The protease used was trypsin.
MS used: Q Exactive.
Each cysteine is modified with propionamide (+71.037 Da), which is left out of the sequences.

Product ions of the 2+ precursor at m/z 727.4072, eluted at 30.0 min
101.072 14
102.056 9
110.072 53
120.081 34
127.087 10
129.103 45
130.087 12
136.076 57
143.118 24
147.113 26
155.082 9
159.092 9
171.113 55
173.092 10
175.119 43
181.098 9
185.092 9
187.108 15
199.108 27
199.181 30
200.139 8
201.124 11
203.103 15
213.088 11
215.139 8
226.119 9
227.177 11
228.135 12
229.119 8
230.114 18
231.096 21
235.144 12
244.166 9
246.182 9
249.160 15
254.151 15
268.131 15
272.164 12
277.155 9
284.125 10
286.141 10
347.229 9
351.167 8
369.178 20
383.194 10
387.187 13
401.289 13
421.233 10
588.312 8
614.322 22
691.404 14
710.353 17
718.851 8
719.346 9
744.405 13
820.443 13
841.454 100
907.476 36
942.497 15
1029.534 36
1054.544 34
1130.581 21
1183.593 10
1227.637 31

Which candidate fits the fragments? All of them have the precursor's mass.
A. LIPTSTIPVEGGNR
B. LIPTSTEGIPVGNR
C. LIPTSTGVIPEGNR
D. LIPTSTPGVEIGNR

D

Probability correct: 99%
Matched peaks:
175.119: y1
588.312: y5
744.405: y7
841.454: y8
421.233: y8^2
942.497: y9
1029.534: y10
1130.581: y11
1227.637: y12
614.322: y12^2
227.177: b2
199.181: a2
254.151: int. PGV
268.131: int. PTS-H2O
286.141: int. PTS
383.194: int. PGVE
387.187: int. PTST
102.056: imm. E